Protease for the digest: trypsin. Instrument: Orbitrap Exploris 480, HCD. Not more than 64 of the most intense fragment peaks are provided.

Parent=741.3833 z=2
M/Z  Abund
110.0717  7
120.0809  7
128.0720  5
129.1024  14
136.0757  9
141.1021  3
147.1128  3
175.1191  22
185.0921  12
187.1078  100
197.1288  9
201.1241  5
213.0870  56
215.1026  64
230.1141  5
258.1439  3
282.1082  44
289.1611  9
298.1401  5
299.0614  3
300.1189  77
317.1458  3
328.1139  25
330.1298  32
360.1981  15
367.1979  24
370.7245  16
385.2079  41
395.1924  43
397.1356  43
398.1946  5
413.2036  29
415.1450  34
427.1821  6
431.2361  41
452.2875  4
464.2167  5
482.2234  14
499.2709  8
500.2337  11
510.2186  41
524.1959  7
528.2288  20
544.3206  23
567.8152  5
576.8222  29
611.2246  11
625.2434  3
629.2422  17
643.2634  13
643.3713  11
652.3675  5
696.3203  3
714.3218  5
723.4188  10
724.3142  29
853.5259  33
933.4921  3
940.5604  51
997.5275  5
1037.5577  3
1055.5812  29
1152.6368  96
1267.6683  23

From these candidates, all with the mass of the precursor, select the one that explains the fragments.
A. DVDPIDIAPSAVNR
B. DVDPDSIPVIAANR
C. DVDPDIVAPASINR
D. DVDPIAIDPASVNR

Answer B: DVDPDSIPVIAANR. How many b and y ions match? 9 for A, 16 for B, 10 for C and 9 for D.

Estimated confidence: confident, 99%
Annotation: 175.1191 is y1 | 185.0921 is internal DP-CO | 187.1078 is a2 | 197.1288 is internal PV | 201.1241 is internal SI | 213.0870 is internal DP | 215.1026 is b2 | 282.1082 is internal PDS-H2O | 289.1611 is y2 | 300.1189 is internal PDS | 328.1139 is internal DPD | 330.1298 is b3 | 360.1981 is y3 | 370.7245 is y7^2 | 413.2036 is internal PDSI | 415.1450 is internal DPDS | 427.1821 is b4 | 431.2361 is y4 | 452.2875 is internal PVIAA | 524.1959 is b5-H2O | 544.3206 is y5 | 567.8152 is y11-H2O^2 | 576.8222 is y11^2 | 611.2246 is b6-H2O | 629.2422 is b6 | 723.4188 is y7-NH3 | 724.3142 is b7-H2O | 853.5259 is y8 | 940.5604 is y9 | 1055.5812 is y10 | 1152.6368 is y11 | 1267.6683 is y12